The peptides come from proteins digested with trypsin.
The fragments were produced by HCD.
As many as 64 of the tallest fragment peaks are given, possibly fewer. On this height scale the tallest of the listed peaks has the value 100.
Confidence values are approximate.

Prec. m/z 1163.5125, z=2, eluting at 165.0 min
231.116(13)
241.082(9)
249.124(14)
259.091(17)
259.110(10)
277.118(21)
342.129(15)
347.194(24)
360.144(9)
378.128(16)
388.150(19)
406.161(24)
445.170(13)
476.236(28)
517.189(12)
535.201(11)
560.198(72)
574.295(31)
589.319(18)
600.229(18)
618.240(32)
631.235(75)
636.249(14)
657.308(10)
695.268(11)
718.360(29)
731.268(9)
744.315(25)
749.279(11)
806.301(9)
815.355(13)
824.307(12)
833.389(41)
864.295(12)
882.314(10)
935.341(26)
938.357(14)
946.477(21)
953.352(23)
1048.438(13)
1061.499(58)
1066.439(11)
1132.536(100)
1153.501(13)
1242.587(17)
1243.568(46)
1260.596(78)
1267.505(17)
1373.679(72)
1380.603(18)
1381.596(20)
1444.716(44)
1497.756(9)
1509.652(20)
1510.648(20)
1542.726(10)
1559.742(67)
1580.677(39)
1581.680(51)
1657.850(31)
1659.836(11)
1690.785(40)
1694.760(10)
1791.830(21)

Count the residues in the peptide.
20 residues long.

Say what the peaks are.
347.194 y3; 476.236 y4; 589.319 y5; 718.360 y6; 833.389 y7; 946.477 y8; 1061.499 y9; 1132.536 y10; 1260.596 y11; 1373.679 y12; 1444.716 y13; 1559.742 y14; 1690.785 y15; 1791.830 y16; 277.118 b2; 406.161 b3; 535.201 b4; 636.249 b5; 882.314 b7; 953.352 b8; 1066.439 b9; 1242.587 y11-H2O; 1243.568 y11-NH3; 1542.726 y14-NH3; 259.110 b2-H2O; 388.150 b3-H2O; 517.189 b4-H2O; 618.240 b5-H2O; 749.279 b6-H2O; 935.341 b8-H2O; 1048.438 b9-H2O; 249.124 a2; 241.082 internal-EE-H2O; 259.091 internal-EE

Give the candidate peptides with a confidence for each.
{"EFEETMDALQADIDQ(deam)LEAEK": "99%"}

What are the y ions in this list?
y3, y4, y5, y6, y7, y8, y9, y10, y11, y12, y13, y14, y15 and y16.

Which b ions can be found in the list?
b2, b3, b4, b5, b7, b8 and b9.

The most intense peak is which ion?
m/z 1132.536 is y10: the last 10 residues (ADIDQLEAEK), charge 1+.

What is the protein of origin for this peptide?
Dynactin subunit 1 (DCTN1, Q14203), residues 1011 to 1030.